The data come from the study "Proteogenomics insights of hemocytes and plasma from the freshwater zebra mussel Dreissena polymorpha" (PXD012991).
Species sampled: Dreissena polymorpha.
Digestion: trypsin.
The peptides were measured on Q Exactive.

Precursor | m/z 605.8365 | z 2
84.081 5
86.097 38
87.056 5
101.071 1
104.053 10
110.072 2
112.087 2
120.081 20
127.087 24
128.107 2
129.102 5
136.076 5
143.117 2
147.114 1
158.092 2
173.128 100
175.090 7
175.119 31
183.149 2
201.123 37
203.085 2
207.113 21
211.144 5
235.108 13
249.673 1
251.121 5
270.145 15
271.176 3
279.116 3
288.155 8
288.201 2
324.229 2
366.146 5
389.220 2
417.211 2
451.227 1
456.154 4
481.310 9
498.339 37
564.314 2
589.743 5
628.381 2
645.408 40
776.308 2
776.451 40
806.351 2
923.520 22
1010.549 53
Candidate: SLSFMFPLLR 0.99
Mods: none; Formula: C58H91N13O13S; Monoisotopic mass: 1209.6580 Da; Explained intensity: 87%; Bonds covered: 7 of 9
Fragment assignments: 175.119: y1 +R, 288.201: y2 +L, 498.339: y4 +PL, 645.408: y5 +F, 776.451: y6 +M, 923.520: y7 +F, 1010.549: y8 +S, 201.123: b2 +SL, 288.155: b3 +S, 158.092: y1-NH3, 271.176: y2-NH3, 481.310: y4-NH3, 628.381: y5-NH3, 270.145: b3-H2O, 417.211: b4-H2O, 173.128: a2, 183.149: int(PL-CO), 207.113: int(SF-CO), 211.144: int(PL), 235.108: int(SF), 251.121: int(FM-CO), 279.116: int(FM), 324.229: int(PLL), 366.146: int(SFM), 86.097: Imm-L/I, 104.053: Imm-M, 112.087: Imm-R-NH3, 120.081: Imm-F